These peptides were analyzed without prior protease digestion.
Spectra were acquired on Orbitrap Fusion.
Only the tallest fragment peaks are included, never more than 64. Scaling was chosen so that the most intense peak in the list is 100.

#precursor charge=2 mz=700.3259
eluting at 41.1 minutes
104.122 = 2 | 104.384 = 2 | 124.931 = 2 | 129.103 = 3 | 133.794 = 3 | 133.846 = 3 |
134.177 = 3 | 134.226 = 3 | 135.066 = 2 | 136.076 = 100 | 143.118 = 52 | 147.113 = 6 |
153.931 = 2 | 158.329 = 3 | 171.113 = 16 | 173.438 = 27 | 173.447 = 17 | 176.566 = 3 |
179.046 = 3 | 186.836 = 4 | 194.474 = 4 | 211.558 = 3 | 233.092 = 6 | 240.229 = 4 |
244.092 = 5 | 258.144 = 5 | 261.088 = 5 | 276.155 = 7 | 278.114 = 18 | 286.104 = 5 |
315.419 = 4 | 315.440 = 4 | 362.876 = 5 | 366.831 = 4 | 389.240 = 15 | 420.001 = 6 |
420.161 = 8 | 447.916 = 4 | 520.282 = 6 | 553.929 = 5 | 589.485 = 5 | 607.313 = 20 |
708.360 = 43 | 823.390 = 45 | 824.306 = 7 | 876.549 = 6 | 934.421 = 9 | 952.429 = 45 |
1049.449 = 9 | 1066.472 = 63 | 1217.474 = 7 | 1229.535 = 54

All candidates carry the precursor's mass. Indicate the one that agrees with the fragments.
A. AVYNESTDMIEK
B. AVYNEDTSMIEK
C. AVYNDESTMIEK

Option B. b and y ions that find a matching peak: 9 for A, 11 for B and 9 for C.

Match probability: 0.99
Fragment matches:
ion	m/z
y1-H2O+	129.103
Imm-Y	136.076
a2+	143.118
y1+	147.113
b2+	171.113
int(NE)	244.092
y2-H2O+	258.144
y2+	276.155
int(YN)	278.114
y3+	389.240
y4+	520.282
y5+	607.313
y6+	708.360
y7+	823.390
y8-H2O+	934.421
y8+	952.429
y9-NH3+	1049.449
y9+	1066.472
y10+	1229.535